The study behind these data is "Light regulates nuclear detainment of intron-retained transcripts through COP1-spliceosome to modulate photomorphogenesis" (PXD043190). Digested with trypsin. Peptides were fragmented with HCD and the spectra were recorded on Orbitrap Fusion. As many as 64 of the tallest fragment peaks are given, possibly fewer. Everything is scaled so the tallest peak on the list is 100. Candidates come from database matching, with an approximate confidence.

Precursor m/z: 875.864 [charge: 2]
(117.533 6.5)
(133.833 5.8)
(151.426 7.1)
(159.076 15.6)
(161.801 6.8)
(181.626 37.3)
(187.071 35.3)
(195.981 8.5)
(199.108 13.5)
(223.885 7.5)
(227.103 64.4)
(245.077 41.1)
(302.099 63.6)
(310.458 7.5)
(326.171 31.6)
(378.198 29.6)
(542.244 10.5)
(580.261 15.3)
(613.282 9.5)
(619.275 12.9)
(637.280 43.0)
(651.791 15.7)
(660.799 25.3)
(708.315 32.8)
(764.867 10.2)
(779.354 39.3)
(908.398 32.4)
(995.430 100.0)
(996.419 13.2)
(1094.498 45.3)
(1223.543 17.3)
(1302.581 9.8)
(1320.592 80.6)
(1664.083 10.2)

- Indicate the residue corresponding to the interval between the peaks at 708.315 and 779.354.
  The step is 71.039; alanine (A) has residue mass 71.037 and matches it.

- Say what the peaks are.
  995.430 y11, 1320.592 y14, 227.103 int(EP), 302.099 b3, 1094.498 y12, 637.280 y7, 245.077 int(DE), 779.354 y9, 187.071 b2, 708.315 y8, 908.398 y10, 326.171 int(PEV), 378.198 y4, 660.799 y14 2+, 1223.543 y13, 651.791 y14-H2O 2+, 159.076 a2, 580.261 y6, 199.108 int(EP-CO), 619.275 y7-H2O, 542.244 int(PEVSE), 1302.581 y14-H2O, 613.282 int(PEVSEA)

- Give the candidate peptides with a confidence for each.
  DADEPEVSEAAGSDGSSK
ID confidence: very strong
Competing matches: none in contention

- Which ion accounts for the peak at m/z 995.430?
  m/z 995.430 is assigned as y11, that is, the last 11 residues (SEAAGSDGSSK), charge 1+.